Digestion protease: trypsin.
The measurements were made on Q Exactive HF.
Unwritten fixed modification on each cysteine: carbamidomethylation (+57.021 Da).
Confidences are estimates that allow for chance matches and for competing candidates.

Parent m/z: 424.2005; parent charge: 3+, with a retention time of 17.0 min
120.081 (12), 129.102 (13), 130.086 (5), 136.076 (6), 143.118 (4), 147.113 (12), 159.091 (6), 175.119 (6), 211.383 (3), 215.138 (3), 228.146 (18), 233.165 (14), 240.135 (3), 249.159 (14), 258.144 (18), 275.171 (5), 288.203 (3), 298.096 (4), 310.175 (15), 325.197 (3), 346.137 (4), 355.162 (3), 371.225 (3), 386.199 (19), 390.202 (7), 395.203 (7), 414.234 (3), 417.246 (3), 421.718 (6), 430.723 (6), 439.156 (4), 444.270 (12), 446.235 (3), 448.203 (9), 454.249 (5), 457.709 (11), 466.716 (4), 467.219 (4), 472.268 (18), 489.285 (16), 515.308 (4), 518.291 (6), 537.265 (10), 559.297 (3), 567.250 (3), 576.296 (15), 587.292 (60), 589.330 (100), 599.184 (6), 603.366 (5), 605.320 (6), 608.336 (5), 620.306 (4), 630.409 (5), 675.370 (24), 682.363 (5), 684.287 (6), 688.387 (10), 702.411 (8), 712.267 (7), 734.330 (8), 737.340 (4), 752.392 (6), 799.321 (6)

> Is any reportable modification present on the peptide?
Yes. Reportable: oxidation on M6.

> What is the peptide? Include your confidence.
RAPFDM(+15.99)FDQK
Posterior probability: 0.99

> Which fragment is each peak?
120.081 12 immonium F
129.102 13 y1-H2O
130.086 5 y1-NH3
136.076 6 ?
143.118 4 ?
147.113 12 y1
159.091 6 ?
175.119 6 ?
211.383 3 ?
215.138 3 ?
228.146 18 b2
233.165 14 ?
240.135 3 ?
249.159 14 ?
258.144 18 y2-NH3
275.171 5 y2
288.203 3 ?
298.096 4 ?
310.175 15 ?
325.197 3 b3
346.137 4 ?
355.162 3 ?
371.225 3 ?
386.199 19 ?
390.202 7 y3
395.203 7 ?
414.234 3 ?
417.246 3 ?
421.718 6 ?
430.723 6 ?
439.156 4 ?
444.270 12 a4
446.235 3 ?
448.203 9 ?
454.249 5 b4-H2O
457.709 11 ?
466.716 4 ?
467.219 4 ?
472.268 18 b4
489.285 16 ?
515.308 4 ?
518.291 6 ?
537.265 10 y4
559.297 3 a5
567.250 3 ?
576.296 15 ?
587.292 60 b5
589.330 100 ?
599.184 6 ?
603.366 5 ?
605.320 6 ?
608.336 5 ?
620.306 4 y5-CH4SO
630.409 5 ?
675.370 24 ?
682.363 5 ?
684.287 6 ?
688.387 10 ?
702.411 8 ?
712.267 7 ?
734.330 8 b6
737.340 4 ?
752.392 6 ?
799.321 6 y6

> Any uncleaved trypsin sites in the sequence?
After R1; 1 in total.